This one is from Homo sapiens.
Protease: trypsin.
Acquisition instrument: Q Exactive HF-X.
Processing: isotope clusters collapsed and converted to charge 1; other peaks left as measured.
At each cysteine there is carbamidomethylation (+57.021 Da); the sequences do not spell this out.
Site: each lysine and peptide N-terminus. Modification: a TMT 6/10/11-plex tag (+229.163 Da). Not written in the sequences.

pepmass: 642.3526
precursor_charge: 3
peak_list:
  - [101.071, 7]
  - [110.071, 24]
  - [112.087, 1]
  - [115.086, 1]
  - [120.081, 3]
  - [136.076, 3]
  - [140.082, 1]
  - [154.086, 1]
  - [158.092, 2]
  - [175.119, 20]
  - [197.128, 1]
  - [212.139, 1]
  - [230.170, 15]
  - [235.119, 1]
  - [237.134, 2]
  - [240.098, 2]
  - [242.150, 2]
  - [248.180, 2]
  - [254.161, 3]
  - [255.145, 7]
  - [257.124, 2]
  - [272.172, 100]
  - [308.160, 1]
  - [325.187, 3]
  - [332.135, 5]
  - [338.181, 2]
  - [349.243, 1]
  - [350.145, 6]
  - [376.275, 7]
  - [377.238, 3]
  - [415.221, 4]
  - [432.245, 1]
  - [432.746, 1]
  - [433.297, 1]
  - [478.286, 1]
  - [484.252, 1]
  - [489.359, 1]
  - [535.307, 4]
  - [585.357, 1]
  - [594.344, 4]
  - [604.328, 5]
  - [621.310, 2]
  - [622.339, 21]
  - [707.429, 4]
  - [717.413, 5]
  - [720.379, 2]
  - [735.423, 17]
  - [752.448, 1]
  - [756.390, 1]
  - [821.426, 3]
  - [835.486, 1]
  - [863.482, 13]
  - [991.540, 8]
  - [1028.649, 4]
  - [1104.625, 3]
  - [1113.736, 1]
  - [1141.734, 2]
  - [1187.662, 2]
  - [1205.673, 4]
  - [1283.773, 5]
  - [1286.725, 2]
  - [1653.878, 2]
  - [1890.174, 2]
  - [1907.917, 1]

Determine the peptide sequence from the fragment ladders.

The precursor ion at m/z 642.3526 carries charge 3+, so its neutral mass is 1924.036 Da.

y ladder, starting at 19.018 for water plus a proton, read from the C-terminus:
y1 175.119: +156.101 = R
y2 272.172: +97.053 = P
y4 484.252: +212.080 = a gap (could be D + P, in either order)
y5 621.310: +137.058 = H
y6 720.379: +99.069 = V
y7 821.426: +101.047 = T
From the last y ion up to MH+: 1103.62 = an unread stretch

b series (read from the N-terminus; start 1.007, a proton):
b1 377.238: +376.231 = F with the terminal +229.16
b2 478.286: +101.048 = T
b3 535.307: +57.021 = G
b4 622.339: +87.032 = S
b5 735.423: +113.084 = L/I
b6 863.482: +128.059 = Q
b7 991.540: +128.058 = Q
b8 1104.625: +113.085 = L/I
b9 1205.673: +101.048 = T
b? 1653.878: +448.205 = an unread stretch
Spacing between the final b ion and MH+ minus water: 253.15 = a gap (could be P + R, in either order)

Reading, N- to C-terminus: FTGSLQQLTVH[212.080]PR (unresolved stretches are given as masses). Any L could be I.

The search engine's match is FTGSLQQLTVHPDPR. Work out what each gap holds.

212.080 = PD (calculated 212.080)
Peptide mass: 1924.037 Da (calculated).

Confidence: firm
Peak labels:
imm(Q): 101.07
imm(H): 110.07
imm(R-17): 112.09
imm(F): 120.08
y1-17: 158.09
y1: 175.12
tag ion: 230.17
HP internal: 235.12
VH internal: 237.13
LQ internal: 242.15
y2-18: 254.16
y2-17: 255.15
QQ internal: 257.12
y2: 272.17
TVH internal: 338.18
a1: 349.24
HPD internal: 350.15
b1: 377.24
b2: 478.29
y4: 484.25
b3: 535.31
a4: 594.34
b4-18: 604.33
y5: 621.31
b4: 622.34
a5: 707.43
b5-18: 717.41
y6: 720.38
b5: 735.42
y7: 821.43
a6: 835.49
b6: 863.48
b7: 991.54
b8: 1104.63
b9-18: 1187.66
b9: 1205.67
b10-18: 1286.73
b13: 1653.88